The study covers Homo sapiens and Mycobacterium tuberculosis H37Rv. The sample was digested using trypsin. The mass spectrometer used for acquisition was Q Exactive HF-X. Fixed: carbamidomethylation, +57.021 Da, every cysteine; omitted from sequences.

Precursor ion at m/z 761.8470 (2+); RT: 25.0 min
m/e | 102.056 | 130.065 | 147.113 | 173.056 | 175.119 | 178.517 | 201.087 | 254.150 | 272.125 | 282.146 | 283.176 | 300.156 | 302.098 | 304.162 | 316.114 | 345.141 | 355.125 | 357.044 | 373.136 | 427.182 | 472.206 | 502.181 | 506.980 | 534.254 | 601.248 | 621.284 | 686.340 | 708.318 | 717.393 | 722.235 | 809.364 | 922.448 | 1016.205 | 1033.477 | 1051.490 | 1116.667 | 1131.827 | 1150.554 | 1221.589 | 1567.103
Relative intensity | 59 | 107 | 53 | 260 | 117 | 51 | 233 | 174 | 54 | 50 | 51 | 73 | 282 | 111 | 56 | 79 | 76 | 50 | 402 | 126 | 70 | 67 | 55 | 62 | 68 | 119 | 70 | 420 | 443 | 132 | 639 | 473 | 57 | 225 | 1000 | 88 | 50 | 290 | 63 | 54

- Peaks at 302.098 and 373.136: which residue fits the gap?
  Difference 71.038, in line with alanine (A) (residue mass 71.037).

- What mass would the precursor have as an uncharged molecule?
  With 1.00728 as the proton mass, (m/z − 1.00728) × 2 = 1521.679 Da.

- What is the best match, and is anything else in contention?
  * GDEAVELTSSTEER (prob. 99%)

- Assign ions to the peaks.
  y1 (175.119) | y2 (304.162) | y4 (534.254) | y5 (621.284) | y6 (708.318) | y7 (809.364) | y8 (922.448) | y9 (1051.490) | y10 (1150.554) | y11 (1221.589) | b2 (173.056) | b3 (302.098) | b4 (373.136) | b5 (472.206) | b6 (601.248) | y9-18 (1033.477) | b4-18 (355.125) | a4 (345.141) | EA internal (201.087) | EAV-18 internal (282.146) | EAV internal (300.156) | DEA internal (316.114) | imm E (102.056)

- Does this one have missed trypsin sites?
  Missed cleavages: none.

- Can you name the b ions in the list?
  b2, b3, b4, b5 and b6.

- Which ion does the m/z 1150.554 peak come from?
  That peak, m/z 1150.554, is y10: the last 10 residues (VELTSSTEER), charge 1+.